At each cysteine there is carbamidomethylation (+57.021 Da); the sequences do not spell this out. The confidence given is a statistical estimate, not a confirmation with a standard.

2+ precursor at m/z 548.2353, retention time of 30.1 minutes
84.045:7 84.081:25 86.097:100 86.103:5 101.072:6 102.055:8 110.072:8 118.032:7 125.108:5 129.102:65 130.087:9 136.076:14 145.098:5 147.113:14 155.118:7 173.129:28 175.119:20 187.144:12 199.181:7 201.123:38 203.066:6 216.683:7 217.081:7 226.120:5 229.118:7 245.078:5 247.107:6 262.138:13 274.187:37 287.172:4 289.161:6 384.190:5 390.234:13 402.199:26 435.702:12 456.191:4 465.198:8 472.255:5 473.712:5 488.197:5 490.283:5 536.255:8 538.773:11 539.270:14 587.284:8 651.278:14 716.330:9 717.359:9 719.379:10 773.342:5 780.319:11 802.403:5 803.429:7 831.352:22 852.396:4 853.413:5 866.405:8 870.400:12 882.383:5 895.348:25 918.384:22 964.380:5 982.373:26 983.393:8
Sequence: LSDEDM(+15.99)DVR
Probability correct: 0.99
Modified residues: oxidation on M6; Elemental formula: C42H70N12O20S; Precursor mass error: +1.0 ppm; Share of listed intensity explained: 45%; Bond coverage: 7 of 8; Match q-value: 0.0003; Protein: Outer membrane protein beta-barrel domain-containing protein (PBR_1308, D8DWQ2); Residues: 126-134; Protein's organism: Segatella baroniae
What each peak is:
y1 175.119
y2 274.187
y4 536.255
y5 651.278
y6 780.319
y7 895.348
y8 982.373
b2 201.123
y4-CH4SO 472.255
y7-CH4SO 831.352
y8-CH4SO 918.384
a2 173.129
imm E-H2O 84.045
imm L/I 86.097
imm E 102.055

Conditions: The biological source of the sample is Segatella baroniae B14. Conditions of this sample: strain: B14; material: cells; medium: M2-B. Protease used: trypsin. Instrument = Q Exactive HF; fragmentation = HCD.